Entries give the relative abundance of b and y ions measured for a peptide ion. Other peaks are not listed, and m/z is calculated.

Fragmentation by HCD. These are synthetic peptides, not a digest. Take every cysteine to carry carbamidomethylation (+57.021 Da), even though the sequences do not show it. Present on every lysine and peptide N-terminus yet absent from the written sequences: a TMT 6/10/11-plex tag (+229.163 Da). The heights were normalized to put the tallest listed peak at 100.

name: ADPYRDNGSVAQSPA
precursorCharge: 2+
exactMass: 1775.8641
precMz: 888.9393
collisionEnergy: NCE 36
peak_mz: [187.108, 274.140, 301.207, 416.234, 513.287, 531.264, 551.268, 559.775, 603.291, 652.825, 676.350, 688.344, 752.373, 795.889, 844.416, 947.478, 1061.521, 1101.528, 1205.575, 1304.643, 1361.644, 1375.680, 1503.739, 1590.771]
height: [64, 16, 9, 100, 1, 2, 4, 1, 11, 13, 3, 25, 45, 28, 1, 4, 3, 2, 3, 2, 38, 6, 4, 2]
assignment: ["y2", "y3", "b1", "b2", "b3", "b7(2+)", "y11(2+)", "b8(2+)", "b9(2+)", "b10(2+)", "b4", "b11(2+)", "b12(2+)", "b13(2+)", "b14(2+)", "b6", "b7", "y11", "b9", "b10", "y13", "b11", "b12", "b13"]

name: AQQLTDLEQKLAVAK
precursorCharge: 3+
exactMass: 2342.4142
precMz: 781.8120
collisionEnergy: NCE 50
peak_mz: [301.207, 376.276, 429.266, 447.313, 546.381, 557.324, 617.418, 670.409, 730.502, 771.456, 807.467, 886.483, 999.567, 1128.610, 1256.668]
height: [100, 42, 89, 48, 20, 90, 26, 31, 14, 14, 3, 83, 16, 17, 6]
assignment: ["b1", "y1", "b2", "y2", "y3", "b3", "y4", "b4", "y5", "b5", "b10(2+)", "b6", "b7", "b8", "b9"]

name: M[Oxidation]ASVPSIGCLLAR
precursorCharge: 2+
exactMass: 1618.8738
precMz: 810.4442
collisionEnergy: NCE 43
peak_mz: [175.119, 246.156, 359.240, 377.206, 448.243, 535.275, 632.355, 634.343, 689.376, 802.460, 818.428, 889.492, 986.545, 988.534, 1085.614, 1172.646, 1243.683]
height: [83, 12, 12, 16, 11, 13, 5, 20, 14, 11, 8, 7, 100, 4, 25, 24, 37]
assignment: ["y1", "y2", "y3", "b1", "b2", "b3", "y5", "b4", "y6", "y7", "b6", "y8", "y9", "b8", "y10", "y11", "y12"]